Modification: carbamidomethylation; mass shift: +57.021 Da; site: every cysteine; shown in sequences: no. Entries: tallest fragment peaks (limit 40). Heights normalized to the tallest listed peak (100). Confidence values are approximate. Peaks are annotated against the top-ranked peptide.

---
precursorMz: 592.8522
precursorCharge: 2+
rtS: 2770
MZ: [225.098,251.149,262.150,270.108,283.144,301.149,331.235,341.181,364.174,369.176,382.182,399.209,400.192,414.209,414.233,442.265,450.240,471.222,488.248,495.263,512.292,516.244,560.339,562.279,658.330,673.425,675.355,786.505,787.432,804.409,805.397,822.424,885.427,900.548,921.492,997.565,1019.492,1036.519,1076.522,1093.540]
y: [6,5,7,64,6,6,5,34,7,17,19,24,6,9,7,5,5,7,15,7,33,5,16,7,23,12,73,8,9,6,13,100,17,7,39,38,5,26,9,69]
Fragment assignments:
512.292  b5
560.339  y5
673.425  y6
786.505  y7
495.263  b5-NH3
900.548  y8
442.265  y4-NH3
331.235  y3
Best match: GNLNLITQALK
Confidence: 90%
Not ruled out: none in contention
Modifications: none | Error: -2.2 ppm | Backbone bonds with an ion: 5 of 10 | Order not shown by the fragments: G1-L3, T7-Q8, A9-K11

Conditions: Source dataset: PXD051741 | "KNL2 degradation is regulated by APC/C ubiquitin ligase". The origin of the sample is Arabidopsis thaliana. Conditions of this sample: extract: IgG bead affinity purification, in-gel tryptic digest. The enzyme used for digestion was trypsin. Tandem mass spectra were obtained on maXis.